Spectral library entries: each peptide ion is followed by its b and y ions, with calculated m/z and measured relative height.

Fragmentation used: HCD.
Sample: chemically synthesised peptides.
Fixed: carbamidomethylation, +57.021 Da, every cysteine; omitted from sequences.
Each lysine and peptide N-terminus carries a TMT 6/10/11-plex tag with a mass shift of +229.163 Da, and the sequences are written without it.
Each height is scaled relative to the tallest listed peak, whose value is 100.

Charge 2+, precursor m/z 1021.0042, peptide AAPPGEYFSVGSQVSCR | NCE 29
175.119/7 <y1>
301.207/47 <b1>
335.150/1 <y2>
372.244/100 <b2>
422.182/4 <y3>
469.297/8 <b3>
521.250/3 <y4>
649.309/2 <y5>
736.341/2 <y6>
752.414/10 <b6>
786.859/9 <y14²⁺>
793.362/13 <y7>
835.386/87 <y15²⁺>
870.904/4 <y16²⁺>
892.431/7 <y8>
915.477/6 <b7>
979.463/12 <y9>
1062.546/6 <b8>
1126.531/12 <y10>
1149.578/5 <b9>
1248.646/4 <b10>
1289.594/17 <y11>
1392.700/2 <b12>
1418.637/4 <y12>
1475.658/10 <y13>
1520.758/2 <b13>
1572.711/31 <y14>
1619.827/2 <b14>
1669.764/77 <y15>
1740.801/16 <y16>
1866.889/2 <b16>

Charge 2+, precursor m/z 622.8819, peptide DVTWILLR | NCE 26
175.119/100 <y1>
288.203/7 <y2>
345.197/38 <b1>
401.287/6 <y3>
444.266/20 <b2>
514.371/6 <y4>
545.313/14 <b3>
700.450/10 <y5>
731.393/35 <b4>
801.498/21 <y6>
844.477/60 <b5>
900.567/34 <y7>
957.561/72 <b6>
1070.645/63 <b7>

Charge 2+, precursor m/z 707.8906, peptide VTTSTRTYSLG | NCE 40
189.123/28 <y2>
276.155/8 <y3>
329.239/100 <b1>
430.286/39 <b2>
438.261/35 <b6²⁺>
439.219/2 <y4>
488.785/9 <b7²⁺>
531.334/36 <b3>
570.317/9 <b8²⁺>
613.833/26 <b9²⁺>
618.366/56 <b4>
670.375/8 <b10²⁺>
696.367/13 <y6>
719.414/32 <b5>
797.415/11 <y7>
884.447/15 <y8>
985.495/25 <y9>
1086.543/71 <y10>
1226.658/3 <b9>

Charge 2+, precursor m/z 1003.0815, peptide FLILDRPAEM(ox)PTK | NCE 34
376.276/83 <y1>
377.239/71 <b1>
477.323/4 <y2>
490.323/71 <b2>
574.376/83 <y3>
587.826/100 <y8²⁺>
603.407/71 <b3>
642.879/17 <b9²⁺>
716.491/25 <b4>
815.447/6 <b12²⁺>
831.518/100 <b5>
987.619/40 <b6>
1018.544/12 <y7>
1155.709/6 <b8>
1174.645/10 <y8>
1284.751/40 <b9>

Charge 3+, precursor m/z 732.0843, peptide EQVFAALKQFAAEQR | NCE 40
175.119/73 <y1>
303.178/100 <y2>
359.213/64 <b1>
432.220/9 <y3>
487.271/79 <b2>
503.257/12 <y4>
574.294/19 <y5>
586.340/65 <b3>
603.843/12 <y8²⁺>
660.385/8 <y9²⁺>
673.416/35 <b8²⁺>
695.904/11 <y10²⁺>
721.363/23 <y6>
733.408/47 <b4>
737.445/39 <b9²⁺>
804.445/58 <b5>
804.957/20 <y12²⁺>
810.979/20 <b10²⁺>
846.498/27 <b11²⁺>
849.421/31 <y7>
854.491/16 <y13²⁺>
875.482/53 <b6>
882.016/12 <b12²⁺>
918.520/14 <y14²⁺>
946.538/21 <b13²⁺>
988.567/27 <b7>
1010.567/15 <b14²⁺>
1206.679/19 <y8>
1319.763/14 <y9>
1390.800/12 <y10>
1461.838/13 <y11>
1608.906/13 <y12>

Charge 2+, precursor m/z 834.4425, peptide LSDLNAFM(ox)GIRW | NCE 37
205.097/3 <y1>
343.254/52 <b1>
361.198/9 <y2>
430.286/17 <b2>
474.282/3 <y3>
531.304/16 <y4>
545.313/100 <b3>
658.397/17 <b4>
732.398/5 <b11²⁺>
772.440/31 <b5>
843.477/41 <b6>
990.546/16 <b7>
1123.572/5 <y9>
1194.603/2 <b9>
1325.631/3 <y11>

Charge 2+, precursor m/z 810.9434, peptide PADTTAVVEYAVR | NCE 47
175.119/100 <y1>
274.187/13 <y2>
327.223/2 <b1>
345.224/15 <y3>
398.260/19 <b2>
508.288/41 <y4>
513.287/60 <b3>
614.335/16 <b4>
637.330/5 <y5>
715.382/30 <b5>
736.399/5 <y6>
786.419/58 <b6>
835.467/3 <y7>
885.488/26 <b7>
906.504/3 <y8>
984.556/6 <b8>
1007.552/3 <y9>
1108.600/11 <y10>
1113.599/4 <b9>
1294.664/1 <y12>
1446.768/2 <b12>

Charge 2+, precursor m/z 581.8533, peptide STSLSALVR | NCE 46
175.119/100 <y1>
274.187/11 <y2>
317.202/18 <b1>
387.271/6 <y3>
418.250/16 <b2>
458.309/6 <y4>
505.282/55 <b3>
545.341/8 <y5>
618.366/45 <b4>
658.425/5 <y6>
705.398/81 <b5>
745.457/7 <y7>
776.435/40 <b6>
846.504/6 <y8>
889.519/7 <b7>

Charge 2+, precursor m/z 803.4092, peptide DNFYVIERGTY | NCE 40
182.081/22 <y1>
283.129/10 <y2>
345.197/64 <b1>
459.240/44 <b2>
496.251/32 <y4>
606.308/77 <b3>
625.294/9 <y5>
633.838/14 <b8²⁺>
662.348/4 <b9²⁺>
712.872/5 <b10²⁺>
738.378/13 <y6>
769.372/100 <b4>
837.446/16 <y7>
868.440/76 <b5>
981.524/18 <b6>
1000.510/14 <y8>
1110.567/11 <b7>
1147.578/9 <y9>
1261.621/35 <y10>

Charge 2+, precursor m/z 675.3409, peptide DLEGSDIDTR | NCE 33
175.119/9 <y1>
276.167/100 <y2>
345.197/11 <b1>
458.281/6 <b2>
504.278/12 <y4>
587.324/10 <b3>
644.345/3 <b4>
731.377/4 <b5>
763.358/5 <y7>
846.404/30 <b6>
892.401/4 <y8>
959.488/5 <b7>
1005.485/7 <y9>
1074.515/55 <b8>
1175.563/2 <b9>

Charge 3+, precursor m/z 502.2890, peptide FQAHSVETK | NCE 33
357.200/77 <b4²⁺>
376.276/35 <y1>
377.239/9 <b1>
400.716/86 <b5²⁺>
450.250/9 <b6²⁺>
465.266/5 <y6²⁺>
477.323/77 <y2>
500.785/2 <y7²⁺>
505.297/44 <b2>
514.772/12 <b7²⁺>
565.296/2 <b8²⁺>
576.334/99 <b3>
606.366/100 <y3>
705.434/47 <y4>
713.393/11 <b4>
792.466/48 <y5>
800.425/4 <b5>
929.525/2 <y6>

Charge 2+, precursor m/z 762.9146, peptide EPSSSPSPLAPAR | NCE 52
175.119/87 <y1>
246.156/5 <y2>
343.209/37 <y3>
359.213/100 <b1>
414.246/17 <y4>
448.253/4 <y9²⁺>
456.266/7 <b2>
527.330/3 <y5>
535.285/2 <y11²⁺>
624.383/12 <y6>
630.330/14 <b4>
711.415/2 <y7>
717.362/23 <b5>
808.468/6 <y8>
814.414/1 <b6>
895.500/2 <y9>
901.446/8 <b7>
982.532/2 <y10>
1069.564/2 <y11>
1166.616/4 <y12>

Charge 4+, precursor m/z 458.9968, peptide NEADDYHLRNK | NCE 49
299.526/8 <y5³⁺>
323.714/7 <y3²⁺>
344.213/100 <b1>
376.276/20 <y1>
380.256/31 <y4²⁺>
448.785/23 <y5²⁺>
473.256/93 <b2>
490.319/24 <y2>
530.317/14 <y6²⁺>
544.293/11 <b3>
587.830/5 <y7²⁺>
645.344/3 <y8²⁺>
659.320/16 <b4>
774.347/16 <b5>